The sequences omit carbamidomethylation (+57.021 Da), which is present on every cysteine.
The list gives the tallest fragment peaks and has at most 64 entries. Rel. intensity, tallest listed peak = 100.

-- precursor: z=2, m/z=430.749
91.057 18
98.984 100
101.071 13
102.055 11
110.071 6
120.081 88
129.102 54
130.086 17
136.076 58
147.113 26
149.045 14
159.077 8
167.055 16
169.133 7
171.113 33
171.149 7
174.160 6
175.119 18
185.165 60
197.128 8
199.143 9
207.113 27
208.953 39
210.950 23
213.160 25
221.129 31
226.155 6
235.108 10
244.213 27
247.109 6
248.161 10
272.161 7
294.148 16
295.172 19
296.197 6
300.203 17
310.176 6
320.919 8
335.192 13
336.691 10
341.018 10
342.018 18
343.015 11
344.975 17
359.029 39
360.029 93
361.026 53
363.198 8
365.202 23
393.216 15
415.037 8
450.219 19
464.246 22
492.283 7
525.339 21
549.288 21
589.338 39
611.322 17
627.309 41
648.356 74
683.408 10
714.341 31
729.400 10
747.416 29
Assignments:
mz,ion
147.113,y1 +K
294.148,y2 +M(+15.99)
393.216,y3 +V
492.283,y4 +V
589.338,y5 +P
295.172,y5²⁺
171.113,b2 +IG
272.161,b3 +T
129.102,y1-H2O
130.086,y1-NH3
525.339,y5-CH4SO
336.691,y6-H2O²⁺
683.408,y7-CH4SO
729.400,y7-H2O
365.202,y7-H2O²⁺
Hits:
- IGTPVVM(+15.99)K [very high]
Mods: oxidation on M7 | Elemental formula: C38H69N9O11S | Calculated monoisotopic mass: 859.4837 Da | Bonds covered: 6 of 7 | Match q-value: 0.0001 | From protein: Acetyl-CoA synthetase, putative (EHI_178960, C4LUV9) | Residues: 518-525 | Measured neutral mass: 859.483 Da

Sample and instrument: Species of origin: Entamoeba histolytica HM-1:IMSS. Sample details: strain: HM-1:IMSS; material: trophozoites; genotype: empty vector (pEhEx-HA mock); treatment: DSP crosslinking; medium: BIS medium; extract: anti-HA co-immunoprecipitation eluate. The digest was prepared with trypsin. Analysis was carried out on Orbitrap Fusion Lumos.